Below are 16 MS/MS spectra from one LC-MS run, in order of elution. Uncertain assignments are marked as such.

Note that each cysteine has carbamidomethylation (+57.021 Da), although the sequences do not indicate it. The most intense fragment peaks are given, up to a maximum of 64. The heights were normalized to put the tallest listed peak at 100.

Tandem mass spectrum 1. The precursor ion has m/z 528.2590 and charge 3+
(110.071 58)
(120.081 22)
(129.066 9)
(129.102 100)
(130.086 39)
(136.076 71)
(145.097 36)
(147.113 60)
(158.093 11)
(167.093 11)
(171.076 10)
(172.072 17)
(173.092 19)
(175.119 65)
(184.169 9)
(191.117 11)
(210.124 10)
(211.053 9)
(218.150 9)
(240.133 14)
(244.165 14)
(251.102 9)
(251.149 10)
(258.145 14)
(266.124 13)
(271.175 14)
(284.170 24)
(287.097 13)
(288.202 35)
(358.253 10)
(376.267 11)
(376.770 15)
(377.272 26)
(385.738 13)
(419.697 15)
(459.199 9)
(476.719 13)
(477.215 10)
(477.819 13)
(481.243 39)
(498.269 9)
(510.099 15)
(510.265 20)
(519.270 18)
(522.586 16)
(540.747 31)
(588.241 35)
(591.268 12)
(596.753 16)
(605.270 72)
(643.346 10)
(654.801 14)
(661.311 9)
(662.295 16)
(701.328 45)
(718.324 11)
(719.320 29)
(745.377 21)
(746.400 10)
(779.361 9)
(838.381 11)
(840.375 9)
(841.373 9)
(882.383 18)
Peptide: (+42.01)-RMEELHNQEVQK (prob. 0.75)
Fragment assignments:
110.07: immonium H
129.10: y1-H2O
130.09: y1-NH3
147.11: y1
258.15: y2-NH3
419.70: b6²⁺
459.20: b3
476.72: b7²⁺
498.27: y8²⁺
522.59: precursor-NH3³⁺
540.75: b8²⁺
588.24: b4
596.75: b9-NH3²⁺
605.27: b9²⁺
654.80: b10²⁺
701.33: b5
745.38: y6
838.38: b6

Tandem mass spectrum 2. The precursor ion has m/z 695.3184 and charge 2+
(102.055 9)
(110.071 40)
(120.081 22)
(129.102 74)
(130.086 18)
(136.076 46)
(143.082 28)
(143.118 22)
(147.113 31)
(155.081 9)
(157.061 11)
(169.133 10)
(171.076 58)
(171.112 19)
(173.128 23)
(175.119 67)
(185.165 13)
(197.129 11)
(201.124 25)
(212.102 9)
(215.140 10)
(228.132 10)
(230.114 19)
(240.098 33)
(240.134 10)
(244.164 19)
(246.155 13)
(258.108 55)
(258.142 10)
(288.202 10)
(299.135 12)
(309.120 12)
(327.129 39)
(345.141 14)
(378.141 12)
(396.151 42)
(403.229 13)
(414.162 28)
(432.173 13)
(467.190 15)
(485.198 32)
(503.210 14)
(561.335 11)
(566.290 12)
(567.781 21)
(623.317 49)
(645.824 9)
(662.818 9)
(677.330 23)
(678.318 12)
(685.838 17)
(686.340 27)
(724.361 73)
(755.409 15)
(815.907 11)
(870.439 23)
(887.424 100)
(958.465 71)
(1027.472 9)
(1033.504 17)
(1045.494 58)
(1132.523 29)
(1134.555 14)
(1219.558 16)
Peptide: (+26.02)-SGSSSAYTGYVER (prob. 0.90)
Matched intensity: 55% | Stretches of unproven order: S1-G2, V11-E12
Fragment assignments:
102.06: immonium E
136.08: immonium Y
143.08: a2
171.08: b2
175.12: y1
230.11: a3
240.10: b3-H2O
258.11: b3
327.13: b4-H2O
345.14: b4
403.23: y3
414.16: b5-H2O
432.17: b5
485.20: b6-H2O
503.21: b6
566.29: y4
623.32: y5
724.36: y6
887.42: y7
958.47: y8
1045.49: y9
1132.52: y10
1219.56: y11

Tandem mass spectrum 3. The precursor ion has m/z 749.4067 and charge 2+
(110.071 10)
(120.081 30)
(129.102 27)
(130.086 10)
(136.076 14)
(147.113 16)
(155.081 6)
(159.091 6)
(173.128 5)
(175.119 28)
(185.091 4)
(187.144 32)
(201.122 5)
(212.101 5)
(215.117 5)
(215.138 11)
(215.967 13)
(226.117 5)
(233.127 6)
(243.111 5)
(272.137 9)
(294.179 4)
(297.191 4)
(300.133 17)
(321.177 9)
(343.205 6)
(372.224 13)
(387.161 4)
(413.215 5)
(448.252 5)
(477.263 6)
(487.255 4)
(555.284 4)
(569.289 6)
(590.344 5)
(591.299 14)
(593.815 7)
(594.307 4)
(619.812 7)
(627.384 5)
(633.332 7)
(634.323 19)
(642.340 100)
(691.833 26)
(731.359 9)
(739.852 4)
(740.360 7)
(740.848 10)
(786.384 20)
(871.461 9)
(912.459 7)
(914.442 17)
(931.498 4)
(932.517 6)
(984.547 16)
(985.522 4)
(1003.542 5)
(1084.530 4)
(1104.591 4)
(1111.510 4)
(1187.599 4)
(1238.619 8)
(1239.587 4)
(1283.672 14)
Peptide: TIPW(+15.99)LEDRVPQK (prob. 0.75)
Fragment assignments:
129.10: y1-H2O
130.09: y1-NH3
147.11: y1
159.09: immonium W
187.14: a2
215.14: b2
294.18: b3-H2O
372.22: y3
413.22: int IPW(+15.99)
555.28: b9-NH3²⁺
593.82: y9²⁺
633.33: y10-H2O²⁺
642.34: y10²⁺
871.46: y7
984.55: y8
1283.67: y10

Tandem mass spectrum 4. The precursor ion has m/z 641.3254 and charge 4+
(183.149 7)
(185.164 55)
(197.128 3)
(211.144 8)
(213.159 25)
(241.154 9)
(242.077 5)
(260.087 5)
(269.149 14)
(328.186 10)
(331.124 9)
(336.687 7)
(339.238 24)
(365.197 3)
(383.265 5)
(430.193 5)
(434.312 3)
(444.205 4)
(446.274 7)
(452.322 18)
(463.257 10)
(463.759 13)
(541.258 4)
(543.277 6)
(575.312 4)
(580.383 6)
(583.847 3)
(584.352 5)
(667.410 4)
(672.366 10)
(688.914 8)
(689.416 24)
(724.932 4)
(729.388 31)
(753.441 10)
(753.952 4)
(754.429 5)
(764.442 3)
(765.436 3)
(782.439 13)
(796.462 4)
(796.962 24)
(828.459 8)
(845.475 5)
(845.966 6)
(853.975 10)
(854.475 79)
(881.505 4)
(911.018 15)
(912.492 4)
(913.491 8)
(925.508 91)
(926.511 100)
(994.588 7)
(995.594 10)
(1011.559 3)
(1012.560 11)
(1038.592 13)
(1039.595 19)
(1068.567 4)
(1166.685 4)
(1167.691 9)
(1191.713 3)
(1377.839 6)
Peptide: not identified

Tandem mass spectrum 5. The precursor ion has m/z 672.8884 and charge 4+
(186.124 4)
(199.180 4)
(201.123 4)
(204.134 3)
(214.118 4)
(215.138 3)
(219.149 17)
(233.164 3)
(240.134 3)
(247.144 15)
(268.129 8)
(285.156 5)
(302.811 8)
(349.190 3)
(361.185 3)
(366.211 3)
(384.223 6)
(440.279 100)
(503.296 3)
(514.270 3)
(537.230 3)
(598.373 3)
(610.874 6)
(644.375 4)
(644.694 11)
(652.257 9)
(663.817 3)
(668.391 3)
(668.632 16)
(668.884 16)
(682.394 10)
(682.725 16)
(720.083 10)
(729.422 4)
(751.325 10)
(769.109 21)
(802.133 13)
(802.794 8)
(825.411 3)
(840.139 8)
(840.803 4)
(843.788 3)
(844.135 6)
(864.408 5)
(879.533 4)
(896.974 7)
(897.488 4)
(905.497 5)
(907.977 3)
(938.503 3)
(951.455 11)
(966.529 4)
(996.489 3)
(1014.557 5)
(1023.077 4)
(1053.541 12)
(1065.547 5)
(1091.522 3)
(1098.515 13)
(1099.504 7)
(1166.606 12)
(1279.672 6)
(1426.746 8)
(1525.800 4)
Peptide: (+42.01)-KNVFIIGATNRPDIIDPAILRPGR (prob. 0.30); K(+42.01)NVFIIGATNRPDIIDPAILRPGR (prob. 0.05)
These differ only in where the modification sits.
Fragment assignments (top candidate):
186.12: int NV-CO
214.12: int NV
219.15: int VF-CO
247.14: int VF
268.13: b2-NH3
285.16: b2
361.19: int NVF
366.21: b3-H2O
384.22: b3
440.28: y8²⁺
514.27: b4-NH3
598.37: y5
610.87: y11²⁺
644.38: b5
644.69: y18³⁺
668.39: y12²⁺
668.63: precursor-NH3⁴⁺
668.88: b12-NH3²⁺
682.39: y19³⁺
682.73: y19³⁺ iso1
720.08: y20³⁺
769.11: y21³⁺
802.13: y22³⁺
840.14: y23³⁺
896.97: b16-NH3²⁺
905.50: b16²⁺
966.53: y18²⁺
1014.56: y19-NH3²⁺
1023.08: y19²⁺

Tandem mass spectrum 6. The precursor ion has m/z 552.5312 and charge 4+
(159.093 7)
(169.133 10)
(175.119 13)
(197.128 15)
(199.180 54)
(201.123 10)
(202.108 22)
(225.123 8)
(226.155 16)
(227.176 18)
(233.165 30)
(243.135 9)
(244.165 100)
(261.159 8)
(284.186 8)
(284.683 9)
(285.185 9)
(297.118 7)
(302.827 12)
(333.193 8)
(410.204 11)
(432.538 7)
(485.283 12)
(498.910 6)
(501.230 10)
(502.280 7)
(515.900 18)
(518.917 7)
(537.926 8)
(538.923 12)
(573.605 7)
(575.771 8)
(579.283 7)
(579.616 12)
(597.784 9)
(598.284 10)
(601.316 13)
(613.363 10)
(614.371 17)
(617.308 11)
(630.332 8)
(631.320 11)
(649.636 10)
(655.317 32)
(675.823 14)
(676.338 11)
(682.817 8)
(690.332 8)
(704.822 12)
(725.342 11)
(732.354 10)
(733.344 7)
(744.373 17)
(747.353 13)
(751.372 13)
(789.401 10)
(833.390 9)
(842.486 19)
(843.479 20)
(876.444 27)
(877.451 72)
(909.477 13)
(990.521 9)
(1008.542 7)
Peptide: RPFTQNLGLEELGIELDPK and a calcium ion in place of two protons (+37.947 Da), position not fixed by the fragments (prob. 0.40)
Fragment assignments:
226.16: y2-H2O
244.17: y2
502.28: b4
597.78: b10²⁺
598.28: b10²⁺ iso1
601.32: y5
630.33: b5
675.82: y12²⁺
744.37: b6
747.35: b13²⁺
789.40: y14²⁺

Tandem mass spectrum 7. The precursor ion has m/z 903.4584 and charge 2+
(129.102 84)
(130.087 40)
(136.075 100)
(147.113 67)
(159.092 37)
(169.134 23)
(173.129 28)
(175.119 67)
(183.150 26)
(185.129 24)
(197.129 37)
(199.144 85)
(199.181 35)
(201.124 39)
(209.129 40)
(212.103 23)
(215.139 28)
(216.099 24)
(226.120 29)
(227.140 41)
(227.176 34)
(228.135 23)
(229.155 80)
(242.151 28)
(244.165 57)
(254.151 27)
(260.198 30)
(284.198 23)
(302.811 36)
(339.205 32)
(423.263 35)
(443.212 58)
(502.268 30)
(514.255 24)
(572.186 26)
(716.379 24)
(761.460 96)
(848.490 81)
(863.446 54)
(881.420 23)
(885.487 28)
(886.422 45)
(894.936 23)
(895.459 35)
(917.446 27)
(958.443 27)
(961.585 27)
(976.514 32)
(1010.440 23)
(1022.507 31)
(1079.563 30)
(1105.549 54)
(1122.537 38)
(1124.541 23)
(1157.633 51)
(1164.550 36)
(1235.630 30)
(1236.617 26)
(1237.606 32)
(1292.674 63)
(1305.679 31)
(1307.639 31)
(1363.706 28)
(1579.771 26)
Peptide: (+42.01)-ALTDAGCNLSPLQYIK (prob. 0.80)
Fragment assignments:
129.10: y1-H2O
130.09: y1-NH3
136.08: immonium Y
147.11: y1
199.14: a2
209.13: b2-H2O
227.14: b2
260.20: y2
339.21: int PLQ
423.26: y3
443.21: b4
502.27: int PLQY
514.26: b5
761.46: y6
848.49: y7
894.94: precursor-NH3²⁺
958.44: b9
961.59: y8
1235.63: y10
1237.61: b12-H2O
1292.67: y11
1363.71: y12
1579.77: y14

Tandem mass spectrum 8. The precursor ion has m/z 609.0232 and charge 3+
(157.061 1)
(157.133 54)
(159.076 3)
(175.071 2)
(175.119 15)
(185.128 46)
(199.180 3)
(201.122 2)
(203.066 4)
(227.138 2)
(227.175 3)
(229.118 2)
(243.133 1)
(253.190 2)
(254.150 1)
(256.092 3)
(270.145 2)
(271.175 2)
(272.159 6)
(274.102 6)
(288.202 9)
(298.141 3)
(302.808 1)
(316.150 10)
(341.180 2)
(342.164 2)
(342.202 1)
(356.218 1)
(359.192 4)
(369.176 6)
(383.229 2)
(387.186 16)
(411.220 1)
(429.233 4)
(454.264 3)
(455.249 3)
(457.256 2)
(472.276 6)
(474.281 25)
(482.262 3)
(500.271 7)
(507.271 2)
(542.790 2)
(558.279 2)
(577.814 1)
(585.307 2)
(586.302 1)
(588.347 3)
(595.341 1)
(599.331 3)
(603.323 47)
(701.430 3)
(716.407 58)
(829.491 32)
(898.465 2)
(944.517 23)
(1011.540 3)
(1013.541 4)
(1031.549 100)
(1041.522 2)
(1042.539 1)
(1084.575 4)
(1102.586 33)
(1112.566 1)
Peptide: EIIRN(+0.98)DGVLLLQALTR (prob. 0.45)
Fragment assignments:
175.12: y1
243.13: b2
356.22: b3
588.35: y5
701.43: y6
898.47: b8
1011.54: b9

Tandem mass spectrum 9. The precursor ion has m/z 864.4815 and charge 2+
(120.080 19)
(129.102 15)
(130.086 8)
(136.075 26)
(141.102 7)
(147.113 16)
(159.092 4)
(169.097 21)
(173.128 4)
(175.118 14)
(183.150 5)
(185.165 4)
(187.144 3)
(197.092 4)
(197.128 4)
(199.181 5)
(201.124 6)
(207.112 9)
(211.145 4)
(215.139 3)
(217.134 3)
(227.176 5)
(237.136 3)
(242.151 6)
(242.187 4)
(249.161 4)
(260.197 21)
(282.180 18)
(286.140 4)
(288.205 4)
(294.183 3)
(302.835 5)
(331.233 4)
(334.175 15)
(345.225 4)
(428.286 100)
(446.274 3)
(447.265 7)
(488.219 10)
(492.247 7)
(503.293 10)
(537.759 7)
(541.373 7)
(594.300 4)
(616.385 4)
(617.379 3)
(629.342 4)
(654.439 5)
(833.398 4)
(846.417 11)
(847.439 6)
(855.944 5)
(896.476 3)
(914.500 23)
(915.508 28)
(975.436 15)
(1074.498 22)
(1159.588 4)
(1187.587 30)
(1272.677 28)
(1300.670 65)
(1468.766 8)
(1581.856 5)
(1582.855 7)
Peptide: (+26.02)-RFGLEGCEVLIPALK (prob. 0.35)
Fragment assignments:
120.08: immonium F
129.10: y1-H2O
130.09: y1-NH3
141.10: int PA-CO
147.11: y1
169.10: int PA
183.15: int IP-CO
199.18: int LI-CO
211.15: int IP
227.18: int LI
242.19: y2-H2O
260.20: y2
282.18: int IPA
331.23: y3
428.29: y4
488.22: b8²⁺
537.76: b9²⁺
541.37: y5
594.30: b10²⁺
629.34: b5
975.44: b8
1074.50: b9
1159.59: a10
1187.59: b10
1272.68: a11
1300.67: b11
1468.77: b13
1581.86: b14
1582.86: b14 iso1

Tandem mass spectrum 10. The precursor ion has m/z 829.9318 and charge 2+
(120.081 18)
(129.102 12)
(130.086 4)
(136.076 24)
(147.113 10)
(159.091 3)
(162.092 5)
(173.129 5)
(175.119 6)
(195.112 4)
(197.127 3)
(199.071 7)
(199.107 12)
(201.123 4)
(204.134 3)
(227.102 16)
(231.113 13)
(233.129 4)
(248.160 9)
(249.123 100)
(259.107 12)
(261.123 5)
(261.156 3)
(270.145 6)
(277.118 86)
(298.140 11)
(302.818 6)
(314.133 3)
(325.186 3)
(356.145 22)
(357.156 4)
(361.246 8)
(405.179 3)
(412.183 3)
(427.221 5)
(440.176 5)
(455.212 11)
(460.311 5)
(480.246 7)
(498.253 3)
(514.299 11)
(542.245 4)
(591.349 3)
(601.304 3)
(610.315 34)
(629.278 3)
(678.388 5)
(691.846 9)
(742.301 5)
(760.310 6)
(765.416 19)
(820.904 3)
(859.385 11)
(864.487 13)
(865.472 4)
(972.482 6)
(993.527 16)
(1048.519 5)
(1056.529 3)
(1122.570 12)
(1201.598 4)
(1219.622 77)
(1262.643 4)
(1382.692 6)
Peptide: (+26.02)-DGVVTIGCIGFPNVGK (prob. 0.35)
Fragment assignments:
120.08: immonium F
129.10: y1-H2O
130.09: y1-NH3
147.11: y1
199.07: b2
204.13: y2
270.15: a3
298.14: b3
480.25: b5-H2O
498.25: b5
514.30: y5
1048.52: y10
1262.64: y12

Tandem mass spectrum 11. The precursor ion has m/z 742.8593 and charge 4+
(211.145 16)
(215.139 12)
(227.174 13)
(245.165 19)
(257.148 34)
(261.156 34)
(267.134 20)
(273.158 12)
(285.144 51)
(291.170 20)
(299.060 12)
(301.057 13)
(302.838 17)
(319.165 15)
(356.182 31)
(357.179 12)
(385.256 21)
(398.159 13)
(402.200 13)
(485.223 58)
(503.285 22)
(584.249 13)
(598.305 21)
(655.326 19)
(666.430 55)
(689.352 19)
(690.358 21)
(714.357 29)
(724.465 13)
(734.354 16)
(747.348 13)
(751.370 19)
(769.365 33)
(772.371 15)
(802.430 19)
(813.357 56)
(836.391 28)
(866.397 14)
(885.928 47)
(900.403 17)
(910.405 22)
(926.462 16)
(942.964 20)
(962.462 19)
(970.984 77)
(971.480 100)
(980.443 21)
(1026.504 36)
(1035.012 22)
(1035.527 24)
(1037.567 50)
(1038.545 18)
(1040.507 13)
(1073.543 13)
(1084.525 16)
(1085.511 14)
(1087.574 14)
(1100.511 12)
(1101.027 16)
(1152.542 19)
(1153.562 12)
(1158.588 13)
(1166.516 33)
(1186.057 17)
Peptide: (+42.01)-LEAELGNMQGLVEDFKNKYEDEINK (prob. 0.85)
Matched intensity: 54% | Stretches of unproven order: L1-E2, E13-D14, F15-K16, N17-K18, E20-D21, E22-I23, N24-K25
Fragment assignments:
257.15: a2
261.16: y2
267.13: b2-H2O
285.14: b2
356.18: b3
485.22: b4
503.29: y4
598.31: b5
655.33: b6
690.36: y17³⁺
714.36: y11²⁺
747.35: y6
751.37: b7-H2O
769.37: b7
836.39: y13²⁺
885.93: y14²⁺
900.40: b8
910.41: y7
962.46: y16-NH3²⁺
970.98: y16²⁺
971.48: y16²⁺ iso1
1026.50: y17-NH3²⁺
1035.01: y17²⁺
1085.51: b10
1100.51: y18²⁺
1152.54: y9
1186.06: y20²⁺

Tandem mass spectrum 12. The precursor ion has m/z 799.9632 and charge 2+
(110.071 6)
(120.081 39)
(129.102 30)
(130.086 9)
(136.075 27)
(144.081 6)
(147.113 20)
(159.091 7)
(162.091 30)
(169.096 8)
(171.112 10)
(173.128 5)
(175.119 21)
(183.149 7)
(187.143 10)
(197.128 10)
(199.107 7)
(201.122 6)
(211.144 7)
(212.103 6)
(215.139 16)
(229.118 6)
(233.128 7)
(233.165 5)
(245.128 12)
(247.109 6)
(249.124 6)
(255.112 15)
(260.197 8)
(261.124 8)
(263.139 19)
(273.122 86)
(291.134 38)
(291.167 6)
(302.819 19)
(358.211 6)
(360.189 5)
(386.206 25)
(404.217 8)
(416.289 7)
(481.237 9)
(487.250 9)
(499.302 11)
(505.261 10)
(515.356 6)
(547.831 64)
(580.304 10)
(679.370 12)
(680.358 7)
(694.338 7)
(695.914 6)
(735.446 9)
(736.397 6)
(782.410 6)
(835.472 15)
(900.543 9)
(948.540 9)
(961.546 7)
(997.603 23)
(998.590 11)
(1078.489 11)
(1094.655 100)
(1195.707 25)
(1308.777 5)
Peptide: (+42.01)-FTITPPSAQVVGVLK (prob. 0.75)
Fragment assignments:
120.08: immonium F
129.10: y1-H2O
130.09: y1-NH3
147.11: y1
162.09: a1
171.11: int TP-CO
187.14: int TI-CO
197.13: int TI-H2O
199.11: int TP
215.14: int TI
260.20: y2
263.14: a2
273.12: b2-H2O
291.13: b2
386.21: b3-H2O
404.22: b3
416.29: y4
481.24: int PPSAQ
487.25: b4-H2O
499.30: y10²⁺
505.26: b4
515.36: y5
547.83: y11²⁺
580.30: int PPSAQV
900.54: y9
997.60: y10
1094.66: y11
1195.71: y12
1308.78: y13

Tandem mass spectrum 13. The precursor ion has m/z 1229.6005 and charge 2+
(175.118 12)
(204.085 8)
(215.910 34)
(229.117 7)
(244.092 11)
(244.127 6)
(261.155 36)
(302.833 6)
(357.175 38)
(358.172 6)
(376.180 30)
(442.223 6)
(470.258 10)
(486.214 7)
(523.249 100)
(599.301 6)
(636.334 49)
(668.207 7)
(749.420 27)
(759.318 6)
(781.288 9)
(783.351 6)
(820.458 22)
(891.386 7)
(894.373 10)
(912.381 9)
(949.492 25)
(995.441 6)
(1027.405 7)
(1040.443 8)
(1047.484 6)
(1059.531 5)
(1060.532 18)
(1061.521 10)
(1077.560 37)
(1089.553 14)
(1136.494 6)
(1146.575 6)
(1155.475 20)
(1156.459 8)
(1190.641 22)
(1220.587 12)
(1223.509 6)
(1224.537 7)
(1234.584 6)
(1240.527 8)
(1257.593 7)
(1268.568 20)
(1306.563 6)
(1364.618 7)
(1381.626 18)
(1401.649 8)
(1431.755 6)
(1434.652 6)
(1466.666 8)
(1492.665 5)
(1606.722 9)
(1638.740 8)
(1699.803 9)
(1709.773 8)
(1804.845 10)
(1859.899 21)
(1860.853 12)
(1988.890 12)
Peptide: IDQLECDH(+15.99)QLIQEALIFDNK (prob. 0.70)
Fragment assignments:
229.12: b2
244.09: int DQ
244.13: y2-NH3
261.16: y2
357.18: b3
358.17: y3-H2O
376.18: y3
470.26: b4
486.21: int DQLE
523.25: y4
599.30: b5
636.33: y5
749.42: y6
820.46: y7
949.49: y8
1027.41: b8
1059.53: y9-H2O
1060.53: y9-NH3
1077.56: y9
1155.48: b9
1190.64: y10
1220.59: precursor-H2O²⁺
1268.57: b10
1364.62: b11-NH3
1381.63: b11
1492.67: b12-NH3
1638.74: b13
1709.77: b14
1804.85: b15-H2O
1859.90: y15

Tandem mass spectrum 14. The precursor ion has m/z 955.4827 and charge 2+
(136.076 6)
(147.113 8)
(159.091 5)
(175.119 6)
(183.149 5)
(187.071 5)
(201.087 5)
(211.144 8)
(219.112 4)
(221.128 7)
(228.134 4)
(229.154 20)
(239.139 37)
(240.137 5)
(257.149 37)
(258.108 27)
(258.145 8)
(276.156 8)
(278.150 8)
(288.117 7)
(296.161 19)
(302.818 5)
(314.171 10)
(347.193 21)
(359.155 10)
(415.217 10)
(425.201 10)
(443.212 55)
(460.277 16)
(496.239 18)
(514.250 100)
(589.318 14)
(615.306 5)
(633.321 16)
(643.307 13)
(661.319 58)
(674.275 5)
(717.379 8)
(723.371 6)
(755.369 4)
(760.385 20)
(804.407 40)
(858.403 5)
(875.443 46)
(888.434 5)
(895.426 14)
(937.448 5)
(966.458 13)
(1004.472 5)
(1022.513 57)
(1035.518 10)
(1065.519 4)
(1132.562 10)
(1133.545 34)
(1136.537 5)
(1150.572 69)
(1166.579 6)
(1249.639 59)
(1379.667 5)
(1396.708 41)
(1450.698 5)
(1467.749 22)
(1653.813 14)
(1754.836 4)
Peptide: (+42.01)-ITGEAFVQFASQELAEK (prob. 0.65)
Fragment assignments:
147.11: y1
187.07: int GE
201.09: int EA
219.11: int AF
228.13: int VQ
229.15: a2
239.14: b2-H2O
257.15: b2
258.11: int QE
258.15: y2-H2O
276.16: y2
288.12: int TGE
296.16: b3-H2O
314.17: b3
347.19: y3
359.16: int TGEA
415.22: a4
425.20: b4-H2O
443.21: b4
460.28: y4
496.24: b5-H2O
514.25: b5
589.32: y5
633.32: a6
643.31: b6-H2O
661.32: b6
717.38: y6
760.39: b7
804.41: y7
875.44: y8
1022.51: y9
1035.52: b9
1132.56: y10-H2O
1133.55: y10-NH3
1150.57: y10
1249.64: y11
1396.71: y12
1467.75: y13
1653.81: y15

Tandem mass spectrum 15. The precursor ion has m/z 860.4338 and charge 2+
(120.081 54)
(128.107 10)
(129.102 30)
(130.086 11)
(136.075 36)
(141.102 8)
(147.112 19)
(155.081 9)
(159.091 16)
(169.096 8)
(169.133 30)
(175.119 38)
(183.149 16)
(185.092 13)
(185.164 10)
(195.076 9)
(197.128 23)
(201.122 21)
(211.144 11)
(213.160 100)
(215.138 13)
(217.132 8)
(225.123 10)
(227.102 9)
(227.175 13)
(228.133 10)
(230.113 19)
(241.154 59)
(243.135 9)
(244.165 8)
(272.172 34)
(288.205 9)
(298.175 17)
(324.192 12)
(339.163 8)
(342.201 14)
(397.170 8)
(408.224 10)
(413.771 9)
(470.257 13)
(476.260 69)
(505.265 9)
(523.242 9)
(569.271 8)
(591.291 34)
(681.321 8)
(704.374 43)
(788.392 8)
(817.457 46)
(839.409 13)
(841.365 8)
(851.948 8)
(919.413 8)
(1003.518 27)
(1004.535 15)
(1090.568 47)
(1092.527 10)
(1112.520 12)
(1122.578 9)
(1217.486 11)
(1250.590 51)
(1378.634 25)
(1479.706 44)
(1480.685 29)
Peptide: (+26.02)-TLTQCSWLLDGFPR (prob. 0.70)
Fragment assignments:
120.08: immonium F
159.09: immonium W
175.12: y1
197.13: int LT-H2O
213.16: a2
215.14: int LT
227.18: int LL
230.11: int TQ
241.15: b2
272.17: y2
324.19: b3-H2O
342.20: b3
470.26: b4
476.26: y4
591.29: y5
681.32: y11-NH3²⁺
704.37: y6
788.39: y13-NH3²⁺
817.46: y7
1003.52: y8
1090.57: y9
1250.59: y10
1378.63: y11
1479.71: y12

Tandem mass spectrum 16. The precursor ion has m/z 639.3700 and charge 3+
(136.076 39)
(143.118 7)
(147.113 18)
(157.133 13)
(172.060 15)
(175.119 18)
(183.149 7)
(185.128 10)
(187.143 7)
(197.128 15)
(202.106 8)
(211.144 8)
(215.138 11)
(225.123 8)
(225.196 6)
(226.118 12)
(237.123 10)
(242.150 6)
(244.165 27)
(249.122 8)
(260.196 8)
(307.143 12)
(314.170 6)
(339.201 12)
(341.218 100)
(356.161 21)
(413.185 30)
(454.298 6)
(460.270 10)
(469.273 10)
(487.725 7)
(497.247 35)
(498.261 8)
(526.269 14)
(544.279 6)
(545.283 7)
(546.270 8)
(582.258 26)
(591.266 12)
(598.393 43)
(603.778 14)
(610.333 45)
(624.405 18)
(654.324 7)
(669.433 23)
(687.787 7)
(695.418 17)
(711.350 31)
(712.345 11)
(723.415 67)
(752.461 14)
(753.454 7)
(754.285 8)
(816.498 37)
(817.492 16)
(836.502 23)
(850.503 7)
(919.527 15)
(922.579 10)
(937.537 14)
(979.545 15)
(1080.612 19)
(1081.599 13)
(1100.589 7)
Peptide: (+26.02)-RAGADIIITYFAPQLLK (prob. 0.75)
Fragment assignments:
136.08: immonium Y
147.11: y1
187.14: y3²⁺
197.13: int IT-H2O
215.14: int IT
226.12: int PQ
242.15: int QL
249.12: b5²⁺
260.20: y2
339.20: int PQL
460.27: b9-H2O²⁺
469.27: b9²⁺
497.25: b5
598.39: y5
610.33: b6
669.43: y6
695.42: a7
723.42: b7
816.50: y7
836.50: b8
919.53: b9-H2O
937.54: b9
979.55: y8
1080.61: y9
1100.59: b10

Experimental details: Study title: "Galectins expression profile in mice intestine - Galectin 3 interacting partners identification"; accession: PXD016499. Sampled organism(s): Mus musculus. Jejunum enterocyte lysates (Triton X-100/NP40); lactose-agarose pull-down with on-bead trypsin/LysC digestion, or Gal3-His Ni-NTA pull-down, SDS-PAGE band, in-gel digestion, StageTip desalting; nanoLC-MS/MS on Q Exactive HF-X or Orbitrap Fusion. Conditions of this sample: strain: C57BL/6; material: jejunum enterocytes. The digest was prepared with trypsin. The data were collected using HCD fragmentation.